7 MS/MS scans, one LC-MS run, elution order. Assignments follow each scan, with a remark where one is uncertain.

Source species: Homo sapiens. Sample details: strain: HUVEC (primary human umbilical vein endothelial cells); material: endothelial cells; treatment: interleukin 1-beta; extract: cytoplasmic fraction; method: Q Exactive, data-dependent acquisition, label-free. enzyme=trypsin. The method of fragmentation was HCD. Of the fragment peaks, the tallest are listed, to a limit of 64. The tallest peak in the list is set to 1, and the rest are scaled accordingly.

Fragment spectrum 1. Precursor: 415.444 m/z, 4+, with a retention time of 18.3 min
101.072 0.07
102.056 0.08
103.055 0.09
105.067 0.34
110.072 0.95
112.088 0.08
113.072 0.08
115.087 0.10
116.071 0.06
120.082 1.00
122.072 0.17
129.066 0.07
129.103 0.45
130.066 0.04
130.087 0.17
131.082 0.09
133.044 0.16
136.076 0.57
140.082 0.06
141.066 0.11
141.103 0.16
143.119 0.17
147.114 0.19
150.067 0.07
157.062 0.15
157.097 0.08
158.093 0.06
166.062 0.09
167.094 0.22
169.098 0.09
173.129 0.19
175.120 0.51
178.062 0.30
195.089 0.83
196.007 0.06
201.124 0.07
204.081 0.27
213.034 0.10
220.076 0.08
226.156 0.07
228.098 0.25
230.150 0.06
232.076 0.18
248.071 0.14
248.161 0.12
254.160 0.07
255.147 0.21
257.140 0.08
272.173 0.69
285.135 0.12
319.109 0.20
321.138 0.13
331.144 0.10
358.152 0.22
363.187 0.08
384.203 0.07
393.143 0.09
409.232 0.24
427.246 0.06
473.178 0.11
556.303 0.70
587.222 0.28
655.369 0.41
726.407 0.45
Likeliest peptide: GHYN[Deamidated]NVSC[Carbamidomethyl]AVFHPR 0.80; else GHYNN[Deamidated]VSC[Carbamidomethyl]AVFHPR 0.20
These differ only in where the modification sits.
Annotated peaks (first sequence):
m/z 110.072: immonium H
m/z 112.088: immonium R-NH3
m/z 120.082: immonium F
m/z 133.044: immonium C(cam)
m/z 136.076: immonium Y
m/z 158.093: y(1)-NH3
m/z 167.094: a(2)
m/z 175.120: y(1)
m/z 195.089: b(2)
m/z 204.081: int. C[Carbamidomethyl]A-CO
m/z 220.076: int. SC[Carbamidomethyl]-CO
m/z 232.076: int. C[Carbamidomethyl]A
m/z 248.071: int. SC[Carbamidomethyl]
m/z 254.160: y(2)-H2O
m/z 255.147: y(2)-NH3
m/z 257.140: int. FH-CO
m/z 272.173: y(2)
m/z 285.135: int. FH
m/z 319.109: int. SC[Carbamidomethyl]A
m/z 331.144: int. C[Carbamidomethyl]AV
m/z 358.152: b(3)
m/z 384.203: int. VFH
m/z 393.143: int. YN[Deamidated]N
m/z 409.232: y(3)
m/z 473.178: b(4)
m/z 556.303: y(4)
m/z 587.222: b(5)
m/z 655.369: y(5)
m/z 726.407: y(6)

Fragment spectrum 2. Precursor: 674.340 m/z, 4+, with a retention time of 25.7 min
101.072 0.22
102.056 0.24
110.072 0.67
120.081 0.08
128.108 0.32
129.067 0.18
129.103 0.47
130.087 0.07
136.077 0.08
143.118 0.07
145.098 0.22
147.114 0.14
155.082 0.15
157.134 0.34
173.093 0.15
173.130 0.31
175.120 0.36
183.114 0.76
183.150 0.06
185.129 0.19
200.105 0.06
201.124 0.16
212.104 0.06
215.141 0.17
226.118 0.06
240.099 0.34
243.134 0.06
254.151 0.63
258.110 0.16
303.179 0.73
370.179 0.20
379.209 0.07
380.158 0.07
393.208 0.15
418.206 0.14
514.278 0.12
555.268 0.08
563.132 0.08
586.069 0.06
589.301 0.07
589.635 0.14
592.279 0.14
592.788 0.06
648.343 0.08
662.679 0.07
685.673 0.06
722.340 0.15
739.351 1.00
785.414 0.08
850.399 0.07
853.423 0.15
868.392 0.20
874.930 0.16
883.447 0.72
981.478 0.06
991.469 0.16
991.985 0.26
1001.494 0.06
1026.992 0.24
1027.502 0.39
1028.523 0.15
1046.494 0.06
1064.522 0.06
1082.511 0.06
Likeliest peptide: VTALEQASEPPRPAEHLEPSHDAGR 0.99
Elemental formula: C114H180N36O40 | Bonds covered: 12 of 24
Annotated peaks:
m/z 101.072: immonium Q
m/z 102.056: immonium E
m/z 110.072: immonium H
m/z 129.067: int. AG
m/z 145.098: int. TA-CO
m/z 155.082: int. TA-H2O
m/z 157.134: int. AL-CO
m/z 173.093: int. TA
m/z 173.130: a(2)
m/z 175.120: y(1)
m/z 183.114: b(2)-H2O
m/z 185.129: int. AL
m/z 200.105: int. QA
m/z 201.124: b(2)
m/z 215.141: int. LE-CO
m/z 240.099: int. EQ-H2O
m/z 243.134: int. LE
m/z 254.151: b(3)-H2O
m/z 258.110: int. EQ
m/z 303.179: y(3)
m/z 370.179: y(7)²⁺
m/z 418.206: y(4)
m/z 514.278: b(5)
m/z 555.268: y(5)
m/z 589.301: y(16)³⁺
m/z 589.635: y(16)³⁺ M+1
m/z 739.351: y(7)
m/z 868.392: y(8)
m/z 874.930: y(16)-NH3²⁺
m/z 883.447: y(16)²⁺
m/z 981.478: y(9)
m/z 991.469: y(18)²⁺
m/z 1026.992: y(19)²⁺
m/z 1027.502: y(19)²⁺ M+1
m/z 1082.511: y(20)-NH3²⁺

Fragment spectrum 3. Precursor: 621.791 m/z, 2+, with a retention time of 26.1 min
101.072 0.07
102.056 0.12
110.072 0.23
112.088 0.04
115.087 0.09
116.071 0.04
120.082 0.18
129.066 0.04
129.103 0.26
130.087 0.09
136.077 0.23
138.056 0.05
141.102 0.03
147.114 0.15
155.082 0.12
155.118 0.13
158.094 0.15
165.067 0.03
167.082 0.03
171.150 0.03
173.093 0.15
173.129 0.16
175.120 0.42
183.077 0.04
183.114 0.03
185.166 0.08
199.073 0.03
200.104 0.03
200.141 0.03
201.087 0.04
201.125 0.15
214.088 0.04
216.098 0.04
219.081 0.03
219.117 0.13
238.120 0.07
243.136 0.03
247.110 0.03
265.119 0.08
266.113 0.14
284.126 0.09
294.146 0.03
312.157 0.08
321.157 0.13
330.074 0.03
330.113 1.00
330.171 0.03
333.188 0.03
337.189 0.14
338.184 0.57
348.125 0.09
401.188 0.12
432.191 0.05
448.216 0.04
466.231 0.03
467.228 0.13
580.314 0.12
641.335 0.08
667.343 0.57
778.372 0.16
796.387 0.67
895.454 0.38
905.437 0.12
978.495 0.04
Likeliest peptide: EAM[Oxidation]VESIEYR 0.99
Elemental formula: C52H83N13O20S | Bonds covered: 8 of 9
Annotated peaks:
m/z 102.056: a(1)
m/z 112.088: immonium R-NH3
m/z 136.077: immonium Y
m/z 158.094: y(1)-NH3
m/z 173.093: a(2)
m/z 173.129: int. SI-CO
m/z 175.120: y(1)
m/z 183.077: b(2)-H2O
m/z 183.114: int. SI-H2O
m/z 201.087: b(2)
m/z 201.125: int. SI
m/z 219.081: int. AM[Oxidation]
m/z 219.117: int. M[Oxidation]V-CO
m/z 243.136: int. IE
m/z 247.110: int. M[Oxidation]V
m/z 284.126: b(3)-CH4SO
m/z 312.157: int. ESI-H2O
m/z 321.157: y(2)-NH3
m/z 330.113: b(3)-H2O
m/z 330.171: int. ESI
m/z 338.184: y(2)
m/z 348.125: b(3)
m/z 467.228: y(3)
m/z 580.314: y(4)
m/z 667.343: y(5)
m/z 778.372: y(6)-H2O
m/z 796.387: y(6)
m/z 895.454: y(7)
m/z 978.495: y(8)-CH4SO

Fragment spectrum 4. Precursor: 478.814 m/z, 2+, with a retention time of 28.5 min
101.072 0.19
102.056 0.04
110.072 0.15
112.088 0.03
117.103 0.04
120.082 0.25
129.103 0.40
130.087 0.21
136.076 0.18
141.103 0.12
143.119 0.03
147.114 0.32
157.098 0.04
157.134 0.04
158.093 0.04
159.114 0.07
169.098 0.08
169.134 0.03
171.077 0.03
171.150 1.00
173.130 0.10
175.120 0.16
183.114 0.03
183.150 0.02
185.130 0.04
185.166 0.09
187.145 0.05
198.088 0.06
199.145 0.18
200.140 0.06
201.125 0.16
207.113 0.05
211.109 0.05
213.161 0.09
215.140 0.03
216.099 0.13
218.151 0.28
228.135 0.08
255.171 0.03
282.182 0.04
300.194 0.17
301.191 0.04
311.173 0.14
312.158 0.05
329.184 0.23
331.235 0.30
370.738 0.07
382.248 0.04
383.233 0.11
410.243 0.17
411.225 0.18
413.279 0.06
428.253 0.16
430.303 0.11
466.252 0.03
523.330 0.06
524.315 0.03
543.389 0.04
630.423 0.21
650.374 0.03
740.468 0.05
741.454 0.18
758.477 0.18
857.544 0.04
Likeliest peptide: VVQSLVIAK 0.99
Elemental formula: C44H81N11O12 | Bonds covered: 8 of 8
Annotated peaks:
m/z 101.072: immonium Q
m/z 129.103: y(1)-H2O
m/z 130.087: y(1)-NH3
m/z 147.114: y(1)
m/z 157.134: int. IA-CO
m/z 171.150: a(2)
m/z 185.130: int. IA
m/z 185.166: int. LV-CO
m/z 198.088: int. QS-H2O
m/z 199.145: b(2)
m/z 200.140: y(2)-H2O
m/z 201.125: y(2)-NH3
m/z 213.161: int. LV
m/z 216.099: int. QS
m/z 218.151: y(2)
m/z 228.135: int. VQ
m/z 282.182: int. SLV-H2O
m/z 300.194: int. SLV
m/z 311.173: int. QSL-H2O
m/z 329.184: int. QSL
m/z 331.235: y(3)
m/z 370.738: y(7)-H2O²⁺
m/z 413.279: y(4)-NH3
m/z 428.253: int. VQSL
m/z 430.303: y(4)
m/z 543.389: y(5)
m/z 630.423: y(6)
m/z 740.468: y(7)-H2O
m/z 741.454: y(7)-NH3
m/z 758.477: y(7)
m/z 857.544: y(8)

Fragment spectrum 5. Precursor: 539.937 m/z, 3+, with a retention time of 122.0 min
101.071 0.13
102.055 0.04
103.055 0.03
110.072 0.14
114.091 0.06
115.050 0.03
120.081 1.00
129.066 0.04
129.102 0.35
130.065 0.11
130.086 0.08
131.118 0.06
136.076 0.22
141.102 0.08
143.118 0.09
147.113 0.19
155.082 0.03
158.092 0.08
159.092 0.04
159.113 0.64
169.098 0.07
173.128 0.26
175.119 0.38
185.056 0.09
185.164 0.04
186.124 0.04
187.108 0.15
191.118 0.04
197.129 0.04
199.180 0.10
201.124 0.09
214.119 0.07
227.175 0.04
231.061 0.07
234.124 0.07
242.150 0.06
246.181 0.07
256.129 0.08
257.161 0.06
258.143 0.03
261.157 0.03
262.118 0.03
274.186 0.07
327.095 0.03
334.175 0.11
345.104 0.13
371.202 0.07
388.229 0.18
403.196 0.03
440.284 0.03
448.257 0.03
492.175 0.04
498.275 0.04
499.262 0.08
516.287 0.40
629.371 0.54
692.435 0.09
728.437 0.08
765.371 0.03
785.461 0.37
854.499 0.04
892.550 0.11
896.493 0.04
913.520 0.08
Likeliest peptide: GGVNDN[Deamidated]FQGVLQNVR 0.60; else GGVN[Deamidated]DNFQGVLQNVR 0.35
These differ only in where the modification sits.
Annotated peaks (first sequence):
m/z 101.071: immonium Q
m/z 115.050: b(2)
m/z 120.081: immonium F
m/z 158.092: y(1)-NH3
m/z 175.119: y(1)
m/z 186.124: a(3)
m/z 214.119: b(3)
m/z 231.061: int. DN[Deamidated]
m/z 242.150: int. LQ
m/z 257.161: y(2)-NH3
m/z 274.186: y(2)
m/z 345.104: int. NDN[Deamidated]
m/z 371.202: y(3)-NH3
m/z 388.229: y(3)
m/z 492.175: int. NDN[Deamidated]F
m/z 498.275: y(4)-H2O
m/z 499.262: y(4)-NH3
m/z 516.287: y(4)
m/z 629.371: y(5)
m/z 728.437: y(6)
m/z 785.461: y(7)
m/z 896.493: y(8)-NH3
m/z 913.520: y(8)

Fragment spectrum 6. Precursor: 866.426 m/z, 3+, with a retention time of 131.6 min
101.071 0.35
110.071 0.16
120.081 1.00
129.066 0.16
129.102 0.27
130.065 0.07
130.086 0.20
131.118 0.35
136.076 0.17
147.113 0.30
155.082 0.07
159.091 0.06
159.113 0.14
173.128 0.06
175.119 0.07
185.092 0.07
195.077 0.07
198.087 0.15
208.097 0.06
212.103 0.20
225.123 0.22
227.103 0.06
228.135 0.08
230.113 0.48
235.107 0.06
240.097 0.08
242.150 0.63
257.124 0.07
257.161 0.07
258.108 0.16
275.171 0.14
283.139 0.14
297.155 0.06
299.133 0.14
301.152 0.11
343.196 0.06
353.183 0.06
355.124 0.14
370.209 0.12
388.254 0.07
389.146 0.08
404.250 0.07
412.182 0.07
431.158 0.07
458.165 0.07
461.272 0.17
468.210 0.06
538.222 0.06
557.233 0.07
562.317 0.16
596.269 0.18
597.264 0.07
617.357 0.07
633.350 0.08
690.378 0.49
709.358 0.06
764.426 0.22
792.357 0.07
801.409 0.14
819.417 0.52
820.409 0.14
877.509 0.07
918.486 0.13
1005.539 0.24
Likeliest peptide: N[Deamidated]GFSSVQATQLQTTQSVEGATGSAVK 0.80; else NGFSSVQ[Deamidated]ATQLQTTQSVEGATGSAVK 0.05
These differ only in where the modification sits.
Annotated peaks (first sequence):
m/z 101.071: immonium Q
m/z 120.081: immonium F
m/z 129.102: y(1)-H2O
m/z 130.086: y(1)-NH3
m/z 147.113: y(1)
m/z 159.113: y(3)²⁺
m/z 212.103: int. GAT-H2O
m/z 230.113: int. GAT
m/z 240.097: int. EGA-H2O
m/z 258.108: int. EGA
m/z 283.139: int. QAT-H2O
m/z 301.152: int. QAT
m/z 343.196: int. TQL
m/z 370.209: int. QLQ
m/z 389.146: b(4)-H2O
m/z 404.250: y(4)
m/z 461.272: y(5)
m/z 562.317: y(6)
m/z 633.350: y(7)
m/z 690.378: y(8)
m/z 792.357: b(8)
m/z 801.409: y(9)-H2O
m/z 819.417: y(9)
m/z 918.486: y(10)

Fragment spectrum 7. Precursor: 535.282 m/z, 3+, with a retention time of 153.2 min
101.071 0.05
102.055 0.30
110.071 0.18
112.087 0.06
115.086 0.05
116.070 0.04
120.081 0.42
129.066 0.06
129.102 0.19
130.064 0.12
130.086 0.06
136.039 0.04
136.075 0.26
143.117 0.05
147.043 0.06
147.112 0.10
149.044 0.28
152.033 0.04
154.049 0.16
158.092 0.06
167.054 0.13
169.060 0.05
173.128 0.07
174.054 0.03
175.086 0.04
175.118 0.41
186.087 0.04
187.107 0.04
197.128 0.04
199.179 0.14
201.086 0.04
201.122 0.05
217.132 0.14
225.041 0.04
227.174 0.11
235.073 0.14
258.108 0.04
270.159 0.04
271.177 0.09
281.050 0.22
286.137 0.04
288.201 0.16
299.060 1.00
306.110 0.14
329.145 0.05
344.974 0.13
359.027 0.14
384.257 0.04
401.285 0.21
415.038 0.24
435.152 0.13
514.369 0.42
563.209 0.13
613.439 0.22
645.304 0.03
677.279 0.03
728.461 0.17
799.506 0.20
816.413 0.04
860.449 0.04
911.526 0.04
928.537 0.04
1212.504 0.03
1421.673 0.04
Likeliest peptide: SM[Oxidation]AEQIEADVILLR 0.99
Elemental formula: C68H118N18O24S | Bonds covered: 12 of 13
Annotated peaks:
m/z 101.071: immonium Q
m/z 102.055: immonium E
m/z 112.087: immonium R-NH3
m/z 158.092: y(1)-NH3
m/z 175.118: y(1)
m/z 235.073: b(2)
m/z 271.177: y(2)-NH3
m/z 286.137: int. ADV
m/z 288.201: y(2)
m/z 306.110: b(3)
m/z 329.145: int. AEQ
m/z 384.257: y(3)-NH3
m/z 401.285: y(3)
m/z 435.152: b(4)
m/z 514.369: y(4)
m/z 563.209: b(5)
m/z 613.439: y(5)
m/z 728.461: y(6)
m/z 799.506: y(7)
m/z 928.537: y(8)